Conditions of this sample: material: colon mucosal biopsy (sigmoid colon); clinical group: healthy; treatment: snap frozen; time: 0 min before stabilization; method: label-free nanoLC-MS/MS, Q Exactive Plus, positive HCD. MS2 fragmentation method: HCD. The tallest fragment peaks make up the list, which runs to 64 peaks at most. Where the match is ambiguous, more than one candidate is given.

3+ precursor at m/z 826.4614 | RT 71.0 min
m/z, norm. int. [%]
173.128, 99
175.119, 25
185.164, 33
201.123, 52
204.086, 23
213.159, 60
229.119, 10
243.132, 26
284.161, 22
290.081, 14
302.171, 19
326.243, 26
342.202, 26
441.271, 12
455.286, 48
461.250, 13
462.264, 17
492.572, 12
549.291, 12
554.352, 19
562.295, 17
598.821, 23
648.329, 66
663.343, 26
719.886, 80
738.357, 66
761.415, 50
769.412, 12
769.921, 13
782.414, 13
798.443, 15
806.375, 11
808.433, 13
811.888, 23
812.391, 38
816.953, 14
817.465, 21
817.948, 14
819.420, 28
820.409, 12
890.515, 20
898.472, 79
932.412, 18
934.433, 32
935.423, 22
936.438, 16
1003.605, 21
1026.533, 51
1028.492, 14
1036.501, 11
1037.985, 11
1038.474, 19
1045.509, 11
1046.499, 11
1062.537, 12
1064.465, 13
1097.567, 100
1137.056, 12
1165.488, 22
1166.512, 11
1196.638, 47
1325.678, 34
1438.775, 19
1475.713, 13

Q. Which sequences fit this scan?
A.
1. VQGRETRLVLEVAQHLGESTVR (very high)

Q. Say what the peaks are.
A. 175.119 y1 | 326.243 internal LVL | 342.202 internal VLE | 441.271 internal VLEV | 455.286 internal LVLE | 462.264 y4 | 549.291 y10++ | 598.821 y11++ | 648.329 y6 | 663.343 y12++ | 719.886 y13++ | 761.415 y7 | 769.412 y14++ | 816.953 y15-H2O++ | 898.472 y8 | 1026.533 y9 | 1097.567 y10 | 1196.638 y11 | 1325.678 y12 | 1438.775 y13

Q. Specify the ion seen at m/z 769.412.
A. m/z 769.412 corresponds to y14++, i.e. the last 14 residues (VLEVAQHLGESTVR), charge 2+.